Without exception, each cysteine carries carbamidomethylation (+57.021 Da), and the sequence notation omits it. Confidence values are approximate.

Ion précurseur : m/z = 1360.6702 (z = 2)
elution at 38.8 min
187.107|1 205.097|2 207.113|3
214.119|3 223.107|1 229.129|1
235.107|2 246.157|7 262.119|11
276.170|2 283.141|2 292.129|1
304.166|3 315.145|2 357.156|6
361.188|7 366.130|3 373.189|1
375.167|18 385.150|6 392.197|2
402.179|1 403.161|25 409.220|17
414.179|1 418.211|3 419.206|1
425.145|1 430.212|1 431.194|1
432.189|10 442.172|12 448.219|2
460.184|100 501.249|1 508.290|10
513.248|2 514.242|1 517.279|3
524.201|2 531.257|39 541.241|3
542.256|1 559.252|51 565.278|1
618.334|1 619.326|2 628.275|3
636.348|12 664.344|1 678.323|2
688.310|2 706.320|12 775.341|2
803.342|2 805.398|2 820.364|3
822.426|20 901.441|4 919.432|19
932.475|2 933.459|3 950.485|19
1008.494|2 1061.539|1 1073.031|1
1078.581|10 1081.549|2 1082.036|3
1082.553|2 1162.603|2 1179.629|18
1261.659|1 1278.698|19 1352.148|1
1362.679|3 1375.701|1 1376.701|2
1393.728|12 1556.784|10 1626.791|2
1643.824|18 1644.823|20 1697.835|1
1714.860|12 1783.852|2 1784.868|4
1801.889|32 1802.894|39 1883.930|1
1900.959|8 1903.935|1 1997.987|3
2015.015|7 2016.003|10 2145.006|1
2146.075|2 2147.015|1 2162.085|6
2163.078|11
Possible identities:
* (-17.03)-QGSFGVFNVSASYDVTKQWQVYAR: 0.90
PTMs: cyclisation to pyroglutamate on the N-terminus
Monoisotopic mass: 2719.3031 Da
Mass error: +8.4 ppm
Matched intensity: 92%
Backbone bonds with an ion: 19 of 23
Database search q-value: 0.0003
Protein: Putative Vitamin B12 transporter BtuB (NITMOv2_1830, A0A0K2GBC1)
Residues: 621-644
Neutral mass: 2719.326 Da
Order not shown by the fragments: Q1-F4, A23-R24
Annotation: 246.16 [y2] | 409.22 [y3] | 508.29 [y4] | 636.35 [y5] | 822.43 [y6] | 950.49 [y7] | 1078.58 [y8] | 1179.63 [y9] | 1278.70 [y10] | 1393.73 [y11] | 1556.78 [y12] | 1643.82 [y13] | 1714.86 [y14] | 1801.89 [y15] | 901.44 [y15++] | 1900.96 [y16] | 2015.02 [y17] | 2162.09 [y18] | 1081.55 [y18++] | 403.16 [b4] | 460.18 [b5] | 559.25 [b6] | 706.32 [b7] | 820.36 [b8] | 919.43 [b9] | 229.13 [y2-NH3] | 392.20 [y3-NH3] | 619.33 [y5-NH3] | 805.40 [y6-NH3] | 933.46 [y7-NH3] | 1162.60 [y9-NH3] | 1376.70 [y11-NH3] | 1626.79 [y13-NH3] | 1697.84 [y14-NH3] | 1784.87 [y15-NH3] | 1883.93 [y16-NH3] | 1997.99 [y17-NH3] | 1073.03 [y18-NH3++] | 385.15 [b4-H2O] | 442.17 [b5-H2O] | 541.24 [b6-H2O] | 688.31 [b7-H2O] | 803.34 [b8-NH3] | 375.17 [a4] | 432.19 [a5] | 531.26 [a6] | 678.32 [a7] | 1352.15 [precursor-NH3++] | 187.11 [internal VS] | 205.10 [internal FG] | 207.11 [internal SF-CO] | 214.12 [internal NV] | 235.11 [internal SF] | 262.12 [internal FN] | 292.13 [internal GSF] | 304.17 [internal FGV] | 315.15 [internal QW] | 361.19 [internal VFN] | 366.13 [internal SYD] | 418.21 [internal GVFN] | 448.22 [internal FNVS] | 1644.82 [y13 13C] | 1802.89 [y15 13C] | 2016.00 [y17 13C] | 2163.08 [y18 13C]

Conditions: organism=Nitrospira moscoviensis. Proteins were proteolysed with trypsin. The mass spectrometer was Q Exactive.